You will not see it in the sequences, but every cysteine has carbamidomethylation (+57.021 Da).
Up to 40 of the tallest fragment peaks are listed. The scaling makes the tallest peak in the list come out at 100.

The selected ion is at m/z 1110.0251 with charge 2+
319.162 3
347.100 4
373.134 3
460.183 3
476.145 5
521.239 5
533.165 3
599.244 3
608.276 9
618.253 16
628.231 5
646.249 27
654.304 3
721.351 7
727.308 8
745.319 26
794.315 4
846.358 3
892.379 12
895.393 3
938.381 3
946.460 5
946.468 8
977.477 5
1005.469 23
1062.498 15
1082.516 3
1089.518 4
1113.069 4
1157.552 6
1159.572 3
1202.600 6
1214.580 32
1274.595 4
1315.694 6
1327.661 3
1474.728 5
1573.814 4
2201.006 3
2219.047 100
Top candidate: CADEGIVFIGPNPGAISAMGDK
Match probability: 0.99
Modifications: only the fixed ones | Elemental formula: C95H151N25O32S2 | Monoisotopic mass: 2218.0398 Da | Precursor mass error: -1.9 ppm | Backbone bonds with an ion: 13 of 21 | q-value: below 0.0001 | Source protein: propionyl-CoA carboxylase (CCNA_02261, A0A0H3CA85) | Residues: 95-116 | Organism: Caulobacter vibrioides
Assigned peaks:
  2219.05 prec
  1214.58 y13
  646.25 b6
  745.32 b7
  1005.47 b9
  618.25 a6
  1062.50 b10
  892.38 b8
  608.28 y6
  946.47 y10
  727.31 b7-H2O
  721.35 y7
  1157.55 y12
  476.15 b4
  977.48 a9
  1474.73 y15
  628.23 b6-H2O
  521.24 y5
  347.10 b3
  1573.81 y16
  319.16 y3
  533.17 b5
  1327.66 y14
  373.13 int(ADEG)

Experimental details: The sample analysed here came from Caulobacter vibrioides NA1000. Recorded for this sample: strain: NA1000; material: whole cells. Protein cleavage by trypsin. Spectra were acquired on timsTOF Pro.